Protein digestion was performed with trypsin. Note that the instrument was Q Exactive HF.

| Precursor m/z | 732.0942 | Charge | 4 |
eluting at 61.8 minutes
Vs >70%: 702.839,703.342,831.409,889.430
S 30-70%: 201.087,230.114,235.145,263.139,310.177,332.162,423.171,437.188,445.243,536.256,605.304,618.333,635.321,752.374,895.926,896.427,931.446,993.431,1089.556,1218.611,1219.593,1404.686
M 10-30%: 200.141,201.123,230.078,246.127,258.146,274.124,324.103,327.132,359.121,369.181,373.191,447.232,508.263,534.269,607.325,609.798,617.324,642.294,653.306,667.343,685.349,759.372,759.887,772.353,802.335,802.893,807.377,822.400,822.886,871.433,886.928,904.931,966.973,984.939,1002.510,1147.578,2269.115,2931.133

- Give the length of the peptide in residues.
  Length: 26 residues.

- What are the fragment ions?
  310.177 y2 +YK, 447.232 y3 +H, 534.269 y4 +S, 605.304 y5 +A, 752.374 y6 +F, 889.430 y7 +H, 1002.510 y8 +L, 1089.556 y9 +S, 1218.611 y10 +E, 609.798 y10 2+, 1404.686 y11 +W, 702.839 y11 2+, 759.372 y12 2+ +I, 802.893 y13 2+ +S, 831.409 y14 2+ +G, 895.926 y15 2+ +E, 931.446 y16 2+ +A, 966.973 y17 2+ +A, 263.139 b2 +VY, 423.171 b3 +C(cam), 536.256 b4 +L, 635.321 b5 +V, 807.377 b7 +GD, 993.431 b9 +GE, 871.433 y7-H2O, 822.400 y14-H2O 2+, 822.886 y14-NH3 2+, 886.928 y15-H2O 2+, 235.145 a2, 607.325 a5, 201.087 int(EA), 201.123 int(SI), 230.078 int(GDG), 246.127 int(C(cam)L-CO), 258.146 int(GSI), 274.124 int(C(cam)L), 324.103 int(YC(cam)), 359.121 int(GDGE), 373.191 int(C(cam)LV), 437.188 int(YC(cam)L), 703.342 y11 2+ isotope, 896.427 y15 2+ isotope

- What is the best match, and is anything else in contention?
  VYC(cam)LVGDGEAAEGSIWESLHFASHYK
Match confidence: confident, 99%

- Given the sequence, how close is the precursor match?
  +1.3 ppm, based on a calculated m/z of 732.0933.

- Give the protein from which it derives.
  transketolase (LOC113520342, A0A6J1X5I7), residues 146 to 171.

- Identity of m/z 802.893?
  The ion observed at m/z 802.893 is y13 2+. It represents the last 13 residues (SIWESLHFASHYK), charge 2+.

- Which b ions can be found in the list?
  b2, b3, b4, b5, b7 and b9.